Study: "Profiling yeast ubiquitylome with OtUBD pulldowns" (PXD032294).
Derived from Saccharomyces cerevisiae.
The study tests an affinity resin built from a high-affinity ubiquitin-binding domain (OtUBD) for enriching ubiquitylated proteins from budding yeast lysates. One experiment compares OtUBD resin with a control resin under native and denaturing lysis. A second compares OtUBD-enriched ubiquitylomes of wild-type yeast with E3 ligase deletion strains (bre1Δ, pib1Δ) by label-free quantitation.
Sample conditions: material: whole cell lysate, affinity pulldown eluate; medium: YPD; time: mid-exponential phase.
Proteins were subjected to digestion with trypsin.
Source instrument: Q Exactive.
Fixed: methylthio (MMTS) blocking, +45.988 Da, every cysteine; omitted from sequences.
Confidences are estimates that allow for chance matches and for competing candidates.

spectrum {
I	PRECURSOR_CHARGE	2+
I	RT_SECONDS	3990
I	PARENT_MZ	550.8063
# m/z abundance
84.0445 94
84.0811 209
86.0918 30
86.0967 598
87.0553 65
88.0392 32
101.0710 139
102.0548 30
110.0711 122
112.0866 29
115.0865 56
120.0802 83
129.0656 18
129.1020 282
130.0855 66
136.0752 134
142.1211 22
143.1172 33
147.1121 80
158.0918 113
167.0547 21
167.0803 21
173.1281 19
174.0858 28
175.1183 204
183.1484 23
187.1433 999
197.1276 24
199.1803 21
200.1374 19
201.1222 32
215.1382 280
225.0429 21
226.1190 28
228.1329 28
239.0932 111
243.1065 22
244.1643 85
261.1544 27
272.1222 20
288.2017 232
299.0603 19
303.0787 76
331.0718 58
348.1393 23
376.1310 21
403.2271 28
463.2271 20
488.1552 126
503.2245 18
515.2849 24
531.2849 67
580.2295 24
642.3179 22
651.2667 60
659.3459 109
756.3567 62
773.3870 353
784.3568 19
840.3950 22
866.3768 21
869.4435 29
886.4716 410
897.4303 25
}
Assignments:
ion	m/z
imm Q-NH3	84.04
imm L/I	86.10
imm N	87.06
imm D	88.04
imm Q	101.07
imm R-NH3	112.09
y1-NH3	158.09
y1	175.12
a2	187.14
b2-H2O	197.13
int IN-CO	200.14
b2	215.14
int IN	228.13
int NQ	243.11
y2	288.20
y3	403.23
y4	531.28
y5-NH3	642.32
y5	659.35
y6-NH3	756.36
y6	773.39
y7-NH3	869.44
y7	886.47
Rank 1: TIINQQDLR
Estimated probability: 0.99
Modified residues: none
Error: -0.5 ppm
Bonds covered: 7 of 8
Protein match: GTPase-activating protein GYP1 (GYP1, Q08484)
Species: Saccharomyces cerevisiae